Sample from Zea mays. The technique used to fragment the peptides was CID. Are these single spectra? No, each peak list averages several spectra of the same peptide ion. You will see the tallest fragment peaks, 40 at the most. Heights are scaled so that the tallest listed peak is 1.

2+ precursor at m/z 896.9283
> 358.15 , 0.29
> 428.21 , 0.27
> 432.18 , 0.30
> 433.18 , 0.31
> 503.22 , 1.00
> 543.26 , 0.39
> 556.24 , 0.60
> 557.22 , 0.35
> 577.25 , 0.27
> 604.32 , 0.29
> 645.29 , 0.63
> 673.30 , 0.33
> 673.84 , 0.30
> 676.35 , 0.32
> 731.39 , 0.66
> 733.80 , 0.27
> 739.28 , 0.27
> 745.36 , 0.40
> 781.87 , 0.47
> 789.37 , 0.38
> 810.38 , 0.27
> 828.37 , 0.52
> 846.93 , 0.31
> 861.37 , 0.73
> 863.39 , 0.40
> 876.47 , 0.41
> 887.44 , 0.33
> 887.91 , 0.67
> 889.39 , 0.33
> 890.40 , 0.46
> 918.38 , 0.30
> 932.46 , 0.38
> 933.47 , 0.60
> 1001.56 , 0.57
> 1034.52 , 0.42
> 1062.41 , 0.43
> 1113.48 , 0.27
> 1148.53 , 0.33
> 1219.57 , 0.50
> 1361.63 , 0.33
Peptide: TMAQAAADTGGSVETNLR
Conf.: 0.90
Other contenders: none found
Share of listed intensity explained: 46%
Annotated peaks: b4 = 432.18 | b5 = 503.22 | b6-18 = 556.24 | b6-17 = 557.22 | b7 = 645.29 | y6 = 731.39 | y15^2+ = 745.36 | b9 = 861.37 | precursor-18^2+ = 887.91 | a10 = 890.40 | b10 = 918.38 | y9 = 932.46 | y11 = 1148.53 | y12 = 1219.57 | y14 = 1361.63